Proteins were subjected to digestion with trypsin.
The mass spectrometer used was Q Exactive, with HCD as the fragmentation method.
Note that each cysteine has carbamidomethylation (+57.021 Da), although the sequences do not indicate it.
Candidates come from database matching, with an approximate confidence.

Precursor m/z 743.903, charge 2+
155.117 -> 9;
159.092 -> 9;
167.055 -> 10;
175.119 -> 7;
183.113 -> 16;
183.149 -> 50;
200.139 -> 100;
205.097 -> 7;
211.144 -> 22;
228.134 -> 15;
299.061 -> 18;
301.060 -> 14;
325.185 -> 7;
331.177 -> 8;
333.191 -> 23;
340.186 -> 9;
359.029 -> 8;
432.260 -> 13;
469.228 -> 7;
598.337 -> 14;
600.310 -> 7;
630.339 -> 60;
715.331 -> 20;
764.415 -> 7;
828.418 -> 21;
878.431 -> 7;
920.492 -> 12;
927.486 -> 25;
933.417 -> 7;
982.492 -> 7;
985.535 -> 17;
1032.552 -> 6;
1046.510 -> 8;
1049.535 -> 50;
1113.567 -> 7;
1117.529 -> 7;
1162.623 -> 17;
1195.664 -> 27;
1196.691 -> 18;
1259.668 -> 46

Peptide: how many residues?
It contains 12 residues.

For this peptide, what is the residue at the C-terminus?
K = lysine.

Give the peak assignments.
a2 (200.139) | y10^2+ (630.339) | internal IP-CO (183.149) | y8 (1049.535) | y10 (1259.668) | y10-CH4SO (1195.664) | y2 (333.191) | internal IP (211.144) | internal PIEEM(ox)V (715.331) | y8-CH4SO (985.535) | y9 (1162.623) | b2 (228.134) | y10-CH4SO^2+ (598.337) | y3 (432.260) | y7 (920.492) | internal PIE (340.186) | imm W (159.092) | internal PIEE (469.228) | b3 (325.185)

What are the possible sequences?
NIPIEEM(ox)VIVWK
Confidence in the match: 99%

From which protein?
Sugar carrier protein C-like (LOC104237949, A0A1U7XVK1, Nicotiana sylvestris), residues 477 to 488; it is shared, with other genes numbering 1.

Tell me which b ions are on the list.
b2 and b3.

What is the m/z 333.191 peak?
m/z 333.191 is labelled y2, which refers to the last 2 residues (WK), charge 1+.

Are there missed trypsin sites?
No missed cleavages.